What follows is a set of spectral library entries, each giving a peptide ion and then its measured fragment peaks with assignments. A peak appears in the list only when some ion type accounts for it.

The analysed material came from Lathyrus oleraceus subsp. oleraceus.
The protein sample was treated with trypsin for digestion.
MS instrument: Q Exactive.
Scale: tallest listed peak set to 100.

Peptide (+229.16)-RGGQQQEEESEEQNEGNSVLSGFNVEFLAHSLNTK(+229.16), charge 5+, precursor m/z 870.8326
110.072/15 "imm. H"
120.081/29 "imm. F"
202.083/9 "internal NS"
217.083/9 "internal ES"
226.082/13 "internal NE-H2O"
230.170/26 "tag ion"
244.093/10 "internal NE"
262.119/10 "internal FN"
319.140/9 "internal GFN"
376.275/20 "y1"
406.172/11 "internal SGFN"
477.323/19 "y2"
591.366/36 "y3"
704.450/28 "y4"
756.432/13 "b5"
791.482/69 "y5"
856.496/14 "a6"
884.491/19 "b6"
910.531/17 "y6-H2O"
928.541/71 "y6"
985.539/17 "a7"
996.503/8 "b7-NH3"
999.578/49 "y7"
1013.531/39 "b7"
1112.663/24 "y8"
1114.580/12 "a8"
1142.581/55 "b8"
1243.621/20 "a9"
1259.729/25 "y9"
1271.616/87 "b9"
1330.656/12 "a10"
1340.639/24 "b10-H2O"
1358.655/48 "b10"
1388.773/22 "y10"
1459.693/31 "a11"
1469.681/21 "b11-H2O"
1487.687/100 "b11"
1588.733/26 "a12"
1598.719/13 "b12-H2O"
1601.891/10 "y12"
1616.740/95 "b12"
1716.798/18 "a13"
1726.777/9 "b13-H2O"
1744.785/75 "b13"
1805.974/13 "y14"
1841.810/15 "b14-NH3"
1858.834/53 "b14"
1893.003/22 "y15"
1959.874/8 "a15"
1970.859/9 "b15-NH3"
1987.879/35 "b15"
2006.091/25 "y16"
2044.897/18 "b16"
2158.943/19 "b17"
2227.962/38 "b18-H2O"
Posterior probability: 99%

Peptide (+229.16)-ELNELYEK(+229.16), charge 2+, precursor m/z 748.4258
136.076/6 "imm. Y"
230.170/100 "tag ion"
331.218/38 "a1"
357.177/10 "internal LNE"
359.213/61 "b1"
376.276/34 "y1"
444.302/11 "a2"
472.297/23 "b2"
505.319/23 "y2"
558.346/6 "a3"
586.339/31 "b3"
650.374/3 "y3-H2O"
668.382/19 "y3"
687.389/22 "a4"
697.376/2 "b4-H2O"
715.383/58 "b4"
739.421/2 "prec-H2O++"
739.913/4 "prec-NH3++"
781.468/17 "y4"
800.471/12 "a5"
828.467/33 "b5"
892.498/2 "y5-H2O"
910.507/9 "y5"
963.537/4 "a6"
991.535/13 "b6"
1024.555/7 "y6"
1120.575/11 "b7"
1137.635/9 "y7"
1495.842/45 "prec"
Posterior probability: 99%